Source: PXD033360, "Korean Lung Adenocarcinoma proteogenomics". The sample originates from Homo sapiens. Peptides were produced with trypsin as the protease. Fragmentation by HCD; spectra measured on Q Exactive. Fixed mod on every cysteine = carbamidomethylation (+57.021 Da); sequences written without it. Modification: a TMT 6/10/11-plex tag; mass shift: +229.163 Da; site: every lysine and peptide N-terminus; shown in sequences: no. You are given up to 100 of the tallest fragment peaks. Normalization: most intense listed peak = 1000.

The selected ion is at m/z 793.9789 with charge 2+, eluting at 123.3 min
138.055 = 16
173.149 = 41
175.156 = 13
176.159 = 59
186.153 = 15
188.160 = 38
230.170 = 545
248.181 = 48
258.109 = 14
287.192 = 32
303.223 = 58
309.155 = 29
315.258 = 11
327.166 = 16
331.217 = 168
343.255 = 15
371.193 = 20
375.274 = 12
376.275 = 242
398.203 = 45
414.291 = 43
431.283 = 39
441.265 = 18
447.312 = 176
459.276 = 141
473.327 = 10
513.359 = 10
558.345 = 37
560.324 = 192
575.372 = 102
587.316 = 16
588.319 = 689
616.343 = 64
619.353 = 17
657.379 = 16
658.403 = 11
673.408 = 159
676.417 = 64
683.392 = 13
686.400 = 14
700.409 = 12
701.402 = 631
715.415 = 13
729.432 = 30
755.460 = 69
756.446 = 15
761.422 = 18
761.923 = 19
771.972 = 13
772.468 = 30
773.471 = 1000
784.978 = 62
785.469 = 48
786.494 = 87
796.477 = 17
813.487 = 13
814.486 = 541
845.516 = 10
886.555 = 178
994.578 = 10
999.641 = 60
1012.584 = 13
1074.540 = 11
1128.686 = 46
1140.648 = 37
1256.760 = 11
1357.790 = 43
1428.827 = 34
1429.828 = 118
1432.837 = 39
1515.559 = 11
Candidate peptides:
1) TQEIIPTQAK (firm, 99%)
Mods: only the fixed ones
Error: -0.8 ppm
Bond coverage: 9 of 9
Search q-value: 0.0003
From protein: Conserved oligomeric Golgi complex subunit 1 (COG1, Q8WTW3)
Position in protein: 657-666
Stretches of unproven order: none
Labelled peaks: 230.170 -> tag ion, 258.109 -> int QE, 303.223 -> a1, 309.155 -> int PTQ-H2O, 327.166 -> int PTQ, 331.217 -> b1, 371.193 -> int QEI, 376.275 -> y1, 398.203 -> int PTQA, 431.283 -> a2, 441.265 -> b2-H2O, 447.312 -> y2, 459.276 -> b2, 558.345 -> y3-NH3, 560.324 -> a3, 575.372 -> y3, 588.319 -> b3, 658.403 -> y4-H2O, 673.408 -> a4, 676.417 -> y4, 683.392 -> b4-H2O, 701.402 -> b4, 755.460 -> y5-H2O, 756.446 -> y5-NH3, 773.471 -> y5, 784.978 -> precursor-H2O²⁺, 785.469 -> precursor-NH3²⁺, 786.494 -> a5, 796.477 -> b5-H2O, 814.486 -> b5, 886.555 -> y6, 994.578 -> b7-H2O, 999.641 -> y7, 1012.584 -> b7, 1128.686 -> y8, 1140.648 -> b8